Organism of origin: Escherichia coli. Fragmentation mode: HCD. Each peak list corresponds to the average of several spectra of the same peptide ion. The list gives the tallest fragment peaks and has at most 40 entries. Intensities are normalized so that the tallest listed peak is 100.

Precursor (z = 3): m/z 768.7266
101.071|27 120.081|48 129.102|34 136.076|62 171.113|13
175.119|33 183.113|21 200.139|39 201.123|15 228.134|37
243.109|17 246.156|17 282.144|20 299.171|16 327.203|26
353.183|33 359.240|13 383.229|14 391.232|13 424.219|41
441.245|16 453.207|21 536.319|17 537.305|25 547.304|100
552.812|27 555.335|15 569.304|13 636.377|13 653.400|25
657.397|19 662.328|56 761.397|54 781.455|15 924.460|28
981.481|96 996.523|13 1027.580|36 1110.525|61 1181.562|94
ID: QVAAALVQAGN(+0.98)VAEGYVN(+0.98)GMLAR (confidence 99%)
Modified residues: deamidation on N11 and deamidation on N18; Explained intensity: 76%; Species: Escherichia coli
Assigned peaks:
101.071: a1+
136.076: imm Y
171.113: int(VA)
175.119: y1+
200.139: a2+
228.134: b2+
246.156: y2+
282.144: b3-NH3+
299.171: b3+
327.203: int(AAAL)
353.183: b4-NH3+
359.240: y3+
424.219: b5-NH3+
441.245: b5+
536.319: b6-H2O+
537.305: b6-NH3+
547.304: y5+
636.377: b7-NH3+
653.400: b7+
662.328: y6+
761.397: y7+
781.455: b8+
924.460: y8+
981.481: y9+
1110.525: y10+
1181.562: y11+